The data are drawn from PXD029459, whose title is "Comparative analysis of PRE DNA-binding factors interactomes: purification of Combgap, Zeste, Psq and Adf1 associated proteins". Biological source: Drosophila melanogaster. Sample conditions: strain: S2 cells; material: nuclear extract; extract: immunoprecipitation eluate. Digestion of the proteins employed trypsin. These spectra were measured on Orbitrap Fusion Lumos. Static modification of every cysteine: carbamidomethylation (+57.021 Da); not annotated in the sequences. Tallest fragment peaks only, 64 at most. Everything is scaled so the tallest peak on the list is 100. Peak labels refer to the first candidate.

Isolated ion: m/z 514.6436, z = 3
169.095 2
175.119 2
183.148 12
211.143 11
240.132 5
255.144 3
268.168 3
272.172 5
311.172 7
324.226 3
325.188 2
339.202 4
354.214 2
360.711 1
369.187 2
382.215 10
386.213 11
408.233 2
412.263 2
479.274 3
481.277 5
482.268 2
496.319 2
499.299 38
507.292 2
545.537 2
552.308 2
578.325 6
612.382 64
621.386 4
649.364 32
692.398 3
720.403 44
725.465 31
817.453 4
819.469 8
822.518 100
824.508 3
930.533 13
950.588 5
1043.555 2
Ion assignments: 175.119 is y(1), 272.172 is y(2), 386.213 is y(3), 499.299 is y(4), 612.382 is y(5), 725.465 is y(6), 822.518 is y(7), 950.588 is y(9), 169.095 is b(2), 240.132 is b(3), 311.172 is b(4), 382.215 is b(5), 649.364 is b(8), 720.403 is b(9), 817.453 is b(10), 930.533 is b(11), 255.144 is y(2)-NH3, 369.187 is y(3)-NH3, 482.268 is y(4)-NH3, 354.214 is a(5), 183.148 is internal PL-CO, 211.143 is internal PL, 324.226 is internal PLI, 325.188 is internal LNP, 339.202 is internal APLG
Candidate: APAAAPLGAPLILNPR, probability 99%
Modifications: none; Formula: C71H120N20O18; Mass error: +0.0 ppm; Intensity explained: 89%; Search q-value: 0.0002; Precursor neutral mass: 1540.909 Da